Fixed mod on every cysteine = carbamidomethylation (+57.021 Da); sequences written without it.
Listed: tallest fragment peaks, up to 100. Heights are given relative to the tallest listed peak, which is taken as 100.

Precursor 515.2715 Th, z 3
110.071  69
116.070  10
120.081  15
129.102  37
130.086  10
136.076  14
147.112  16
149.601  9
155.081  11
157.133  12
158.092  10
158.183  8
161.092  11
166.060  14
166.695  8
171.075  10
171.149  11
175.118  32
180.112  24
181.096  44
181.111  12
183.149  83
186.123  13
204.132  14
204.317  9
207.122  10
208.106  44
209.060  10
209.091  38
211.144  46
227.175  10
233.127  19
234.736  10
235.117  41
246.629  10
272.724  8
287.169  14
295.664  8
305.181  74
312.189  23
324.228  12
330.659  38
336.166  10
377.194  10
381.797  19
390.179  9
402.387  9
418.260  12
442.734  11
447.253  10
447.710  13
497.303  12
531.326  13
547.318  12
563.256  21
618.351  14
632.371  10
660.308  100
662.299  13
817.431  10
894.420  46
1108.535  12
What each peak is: 175.118 is y(1), 377.194 is y(3), 563.256 is y(5), 660.308 is y(6), 330.659 is y(6)(2+), 894.420 is y(8), 447.710 is y(8)(2+), 158.092 is y(1)-NH3, 390.179 is y(7)-H2O(2+), 208.106 is b(2)-H2O, 209.091 is b(2)-NH3, 531.326 is b(5)-H2O, 632.371 is b(6)-H2O, 312.189 is internal-LTP, 324.228 is internal-PIL, 336.166 is internal-TPH, 110.071 is imm. H
Candidate: QPPILTPHPGEMAR
Certainty: 0.90
Molecular formula: C68H110N20O19S; Protein's organism: Nitrospira moscoviensis; Measured neutral mass: 1542.793 Da; Order not fixed by the main ion series: Q1-T6, P7-H8, G10-E11, M12-A13

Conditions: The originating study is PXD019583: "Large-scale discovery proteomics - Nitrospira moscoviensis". The origin of the sample is Nitrospira moscoviensis. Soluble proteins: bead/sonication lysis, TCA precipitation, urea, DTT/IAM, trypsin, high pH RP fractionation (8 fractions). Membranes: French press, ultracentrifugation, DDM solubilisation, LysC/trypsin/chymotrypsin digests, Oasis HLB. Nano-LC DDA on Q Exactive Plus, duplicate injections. Sample conditions: run type: fraction series; strain: M-1; genome: NZ_CP011801.1; material: cells; medium: NOB mineral salts medium with nitrite; setting: membrane bioreactor, steady state; extract: soluble protein fraction, high pH reversed-phase fractionated; fraction: high pH fraction 5. Proteins were cut into peptides with trypsin.